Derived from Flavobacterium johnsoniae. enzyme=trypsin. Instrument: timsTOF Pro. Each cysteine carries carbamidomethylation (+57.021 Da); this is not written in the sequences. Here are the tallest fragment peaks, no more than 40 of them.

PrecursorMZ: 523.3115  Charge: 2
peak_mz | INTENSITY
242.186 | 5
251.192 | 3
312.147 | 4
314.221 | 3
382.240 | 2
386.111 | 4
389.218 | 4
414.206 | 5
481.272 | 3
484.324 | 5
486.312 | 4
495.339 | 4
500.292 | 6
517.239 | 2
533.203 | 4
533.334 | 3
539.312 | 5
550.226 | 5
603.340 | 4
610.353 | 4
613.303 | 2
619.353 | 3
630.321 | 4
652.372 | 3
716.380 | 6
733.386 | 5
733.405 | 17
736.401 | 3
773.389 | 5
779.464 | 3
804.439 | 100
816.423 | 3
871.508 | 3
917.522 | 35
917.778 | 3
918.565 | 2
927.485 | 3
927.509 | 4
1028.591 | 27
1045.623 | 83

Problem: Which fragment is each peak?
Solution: 619.35 y5, 733.41 y6 +N, 804.44 y7 +A, 917.52 y8 +L, 242.19 b2 +KL, 871.51 b8, 716.38 y6-NH3, 610.35 b6-NH3, 1045.62 p

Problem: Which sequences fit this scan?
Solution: KLANSLMLR
Probability correct: 99%

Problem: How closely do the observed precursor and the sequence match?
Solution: The computed m/z is 523.3130; the error is therefore -2.8 ppm.

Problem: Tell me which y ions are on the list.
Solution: y5, y6, y7 and y8.

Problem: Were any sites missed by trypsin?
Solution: The number of missed sites is 1: after K1.

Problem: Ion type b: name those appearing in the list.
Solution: b2 and b8.